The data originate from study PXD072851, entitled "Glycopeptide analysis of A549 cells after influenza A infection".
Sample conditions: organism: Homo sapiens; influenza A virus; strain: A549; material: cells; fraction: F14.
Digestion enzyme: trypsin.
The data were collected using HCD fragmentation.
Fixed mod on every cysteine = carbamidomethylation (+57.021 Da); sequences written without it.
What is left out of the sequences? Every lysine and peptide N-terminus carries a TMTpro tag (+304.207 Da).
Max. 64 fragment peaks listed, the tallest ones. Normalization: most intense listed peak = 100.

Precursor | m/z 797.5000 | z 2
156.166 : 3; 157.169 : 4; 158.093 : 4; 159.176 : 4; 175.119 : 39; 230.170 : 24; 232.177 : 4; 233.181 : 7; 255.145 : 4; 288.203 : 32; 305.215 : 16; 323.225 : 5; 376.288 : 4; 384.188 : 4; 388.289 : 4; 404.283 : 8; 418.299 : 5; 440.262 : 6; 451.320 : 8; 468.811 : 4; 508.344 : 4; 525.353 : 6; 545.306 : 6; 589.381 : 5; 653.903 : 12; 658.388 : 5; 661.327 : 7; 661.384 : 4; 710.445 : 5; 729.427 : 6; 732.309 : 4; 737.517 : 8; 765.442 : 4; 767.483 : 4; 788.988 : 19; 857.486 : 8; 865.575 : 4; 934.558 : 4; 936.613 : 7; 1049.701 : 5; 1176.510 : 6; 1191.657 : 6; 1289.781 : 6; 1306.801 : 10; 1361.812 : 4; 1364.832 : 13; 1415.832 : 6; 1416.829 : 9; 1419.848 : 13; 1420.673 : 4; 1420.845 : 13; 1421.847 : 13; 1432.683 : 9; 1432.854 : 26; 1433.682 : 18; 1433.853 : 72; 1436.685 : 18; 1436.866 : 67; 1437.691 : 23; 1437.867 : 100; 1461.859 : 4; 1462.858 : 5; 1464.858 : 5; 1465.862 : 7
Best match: KQAIQELR 0.99
Chemical formula: C58[13C]14H126N16[15N]4O19
Theoretical neutral mass: 1592.9859 Da
Precursor error: -0.3 ppm
Explained intensity: 26%
Bond coverage: 7 of 7
Protein match: Large ribosomal subunit protein mL38 (MRPL38, Q96DV4)
Stretches of unproven order: none
Assigned peaks: {"y1-NH3": 158.093, "y1": 175.119, "y2": 288.203, "tag ion": 305.215, "b4++": 525.353, "y4": 545.306, "b5++": 589.381, "b6++": 653.903, "y5": 658.388, "b7++": 710.445, "y6": 729.427, "b1": 737.517, "precursor-NH3++": 788.988, "y7": 857.486, "b2": 865.575, "b3": 936.613, "b4": 1049.701, "b6-NH3": 1289.781, "b6": 1306.801}